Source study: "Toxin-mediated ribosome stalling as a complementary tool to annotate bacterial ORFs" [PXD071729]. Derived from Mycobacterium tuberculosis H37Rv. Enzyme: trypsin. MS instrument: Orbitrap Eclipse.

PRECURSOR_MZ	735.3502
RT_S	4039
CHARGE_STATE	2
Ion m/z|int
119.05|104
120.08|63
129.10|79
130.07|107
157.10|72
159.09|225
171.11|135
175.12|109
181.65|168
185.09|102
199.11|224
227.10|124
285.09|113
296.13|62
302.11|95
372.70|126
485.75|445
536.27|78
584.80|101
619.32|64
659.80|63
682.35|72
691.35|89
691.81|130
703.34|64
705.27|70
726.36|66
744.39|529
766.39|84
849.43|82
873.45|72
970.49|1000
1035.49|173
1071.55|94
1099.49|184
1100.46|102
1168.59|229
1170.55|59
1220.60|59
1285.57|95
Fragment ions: 159.09 (immonium W); 171.11 (internal PT-CO); 175.12 (y1); 199.11 (internal PT); 227.10 (internal PE); 302.11 (b2); 372.70 (y6²⁺); 485.75 (y8²⁺); 536.27 (y9²⁺); 584.80 (y10²⁺); 744.39 (y6); 970.49 (y8); 1168.59 (y10)
Candidate peptides: {"WDPTPEPEITER": "99%"}
PTMs: none
Calculated monoisotopic mass: 1468.6834 Da
Precursor error: +1.6 ppm
Share of listed intensity explained: 58%
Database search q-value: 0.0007
From protein: D-amino-acid oxidase (dao, P9WP27)
Measured neutral mass: 1468.686 Da